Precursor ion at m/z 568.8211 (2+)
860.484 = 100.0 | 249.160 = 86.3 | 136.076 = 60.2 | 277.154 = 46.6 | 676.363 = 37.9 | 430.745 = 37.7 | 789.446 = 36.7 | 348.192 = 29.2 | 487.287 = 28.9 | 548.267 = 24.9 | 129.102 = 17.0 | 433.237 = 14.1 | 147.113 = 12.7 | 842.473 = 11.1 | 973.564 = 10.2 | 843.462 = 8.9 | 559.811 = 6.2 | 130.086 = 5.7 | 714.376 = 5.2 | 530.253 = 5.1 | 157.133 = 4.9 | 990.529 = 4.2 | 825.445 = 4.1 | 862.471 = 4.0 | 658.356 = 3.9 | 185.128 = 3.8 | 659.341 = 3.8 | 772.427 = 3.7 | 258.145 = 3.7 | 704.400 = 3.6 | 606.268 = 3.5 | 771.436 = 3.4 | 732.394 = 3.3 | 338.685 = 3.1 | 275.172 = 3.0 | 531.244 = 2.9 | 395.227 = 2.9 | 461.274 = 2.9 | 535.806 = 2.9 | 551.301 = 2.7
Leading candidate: YLALKDGTQK
Probability correct: 99%
Modifications: none
Calculated monoisotopic mass: 1135.6237 Da
Precursor error: +3.4 ppm
Protein: Uncharacterized protein (Amuc_1426, B2UKX5)
Position in protein: 196-205
Taxon: Akkermansia muciniphila
Fragment assignments:
ion	m/z
y1-H2O	129.102
y1-NH3	130.086
Y immonium	136.076
y1	147.113
internal LA-CO	157.133
internal LA	185.128
a2	249.160
y2-NH3	258.145
y2	275.172
b2	277.154
y6++	338.685
b3	348.192
y7++	395.227
y8++	430.745
y4	433.237
b4	461.274
y9++	487.287
y5-H2O	530.253
y5-NH3	531.244
y5	548.267
p-H2O++	559.811
y6-H2O	658.356
y6-NH3	659.341
y6	676.363
b6	704.400
y7-H2O	771.436
y7-NH3	772.427
y7	789.446
y8-H2O	842.473
y8-NH3	843.462
y8	860.484
b8	862.471
y9	973.564
b9	990.529

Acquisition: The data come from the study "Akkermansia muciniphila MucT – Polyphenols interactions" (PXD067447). Sample organism: Akkermansia muciniphila ATCC BAA-835. Conditions of this sample: strain: MucT (ATCC BAA-835); material: cells; medium: basal medium; treatment: vehicle control; time: 21 h. The peptides result from digestion with trypsin. Fragmentation: HCD; instrument: Orbitrap Exploris 480.